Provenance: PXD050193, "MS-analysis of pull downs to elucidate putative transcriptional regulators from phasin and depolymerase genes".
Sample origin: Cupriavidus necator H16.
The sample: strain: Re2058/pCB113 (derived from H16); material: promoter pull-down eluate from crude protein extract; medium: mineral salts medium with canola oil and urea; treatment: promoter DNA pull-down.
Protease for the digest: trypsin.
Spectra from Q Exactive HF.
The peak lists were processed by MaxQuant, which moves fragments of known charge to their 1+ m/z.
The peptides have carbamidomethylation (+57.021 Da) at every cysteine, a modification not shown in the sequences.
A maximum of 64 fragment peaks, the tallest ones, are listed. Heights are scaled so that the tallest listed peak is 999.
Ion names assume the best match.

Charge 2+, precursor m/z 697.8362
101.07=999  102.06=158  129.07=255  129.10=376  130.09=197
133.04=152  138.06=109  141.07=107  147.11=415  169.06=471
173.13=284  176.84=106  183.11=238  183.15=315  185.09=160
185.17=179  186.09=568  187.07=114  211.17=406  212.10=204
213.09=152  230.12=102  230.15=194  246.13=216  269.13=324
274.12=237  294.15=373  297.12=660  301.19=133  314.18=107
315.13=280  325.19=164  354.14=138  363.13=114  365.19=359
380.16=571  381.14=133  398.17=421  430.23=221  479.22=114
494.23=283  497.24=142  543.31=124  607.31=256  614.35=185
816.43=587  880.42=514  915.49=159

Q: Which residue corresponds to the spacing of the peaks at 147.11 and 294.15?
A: A difference of 147.04 is observed; it matches methionine (M) with oxidation, residue mass 147.04.

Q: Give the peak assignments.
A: 147.11 -> y1, 294.15 -> y2, 365.19 -> y3, 494.23 -> y4, 607.31 -> y5, 880.42 -> y7, 187.07 -> b2, 315.13 -> b3, 129.10 -> y1-H2O, 130.09 -> y1-NH3, 230.15 -> y2-CH4SO, 301.19 -> y3-CH4SO, 430.23 -> y4-CH4SO, 543.31 -> y5-CH4SO, 816.43 -> y7-CH4SO, 169.06 -> b2-H2O, 297.12 -> b3-H2O, 398.17 -> b4-H2O, 497.24 -> b5-H2O, 102.06 -> a1, 101.07 -> Q immonium, 133.04 -> C(cam) immonium

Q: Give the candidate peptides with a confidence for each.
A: {"EGQTVCIIEAM[+15.9949]K": "99%"}

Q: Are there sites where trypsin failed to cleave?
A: There are none.